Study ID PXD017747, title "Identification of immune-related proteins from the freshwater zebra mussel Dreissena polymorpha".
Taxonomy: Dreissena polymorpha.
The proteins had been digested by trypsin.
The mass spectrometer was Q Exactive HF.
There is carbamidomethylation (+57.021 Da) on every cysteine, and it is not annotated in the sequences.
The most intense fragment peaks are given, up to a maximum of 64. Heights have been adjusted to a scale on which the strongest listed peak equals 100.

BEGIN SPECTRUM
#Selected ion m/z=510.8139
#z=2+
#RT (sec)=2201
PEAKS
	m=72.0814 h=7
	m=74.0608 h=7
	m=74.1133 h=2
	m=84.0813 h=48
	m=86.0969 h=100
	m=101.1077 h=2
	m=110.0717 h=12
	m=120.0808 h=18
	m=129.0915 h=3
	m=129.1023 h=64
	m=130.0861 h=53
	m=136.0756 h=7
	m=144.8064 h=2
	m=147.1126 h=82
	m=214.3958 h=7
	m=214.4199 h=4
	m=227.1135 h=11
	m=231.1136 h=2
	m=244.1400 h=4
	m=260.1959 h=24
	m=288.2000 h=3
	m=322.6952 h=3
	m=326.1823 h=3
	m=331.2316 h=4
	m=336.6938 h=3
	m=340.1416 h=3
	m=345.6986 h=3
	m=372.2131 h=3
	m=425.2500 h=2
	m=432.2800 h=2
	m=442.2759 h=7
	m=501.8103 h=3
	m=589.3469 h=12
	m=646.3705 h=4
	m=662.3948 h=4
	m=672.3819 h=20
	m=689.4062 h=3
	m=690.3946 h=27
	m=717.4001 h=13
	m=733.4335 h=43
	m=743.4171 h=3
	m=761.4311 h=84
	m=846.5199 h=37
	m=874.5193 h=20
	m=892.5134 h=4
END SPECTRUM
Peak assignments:
ion	m/z
imm. V	72.0814
imm. T	74.0608
imm. K-NH3	84.0813
imm. L/I	86.0969
imm. K	101.1077
imm. F	120.0808
y1-H2O	129.1023
y1-NH3	130.0861
y1	147.1126
b2-NH3	227.1135
b2	244.1400
y2	260.1959
b3-NH3	326.1823
y3	331.2316
b6-H2O(2+)	336.6938
b6(2+)	345.6986
b7-H2O(2+)	372.2131
b4-NH3	425.2500
y4	432.2800
b4	442.2759
p-H2O(2+)	501.8103
b5	589.3469
a6	662.3948
b6-H2O	672.3819
b6	690.3946
a7	733.4335
b7-H2O	743.4171
b7	761.4311
a8	846.5199
b8	874.5193
Leading candidate: SRVVFTALK
Confidence: 0.99
Runners-up: -
Mods: none | Molecular formula: C47H81N13O12 | Calculated monoisotopic mass: 1019.6128 Da | Precursor mass error: +0.5 ppm | From protein: C1q domain-containing protein (DPMN_013942, A0A9D4S304) | Order not fixed by the main ion series: S1-R2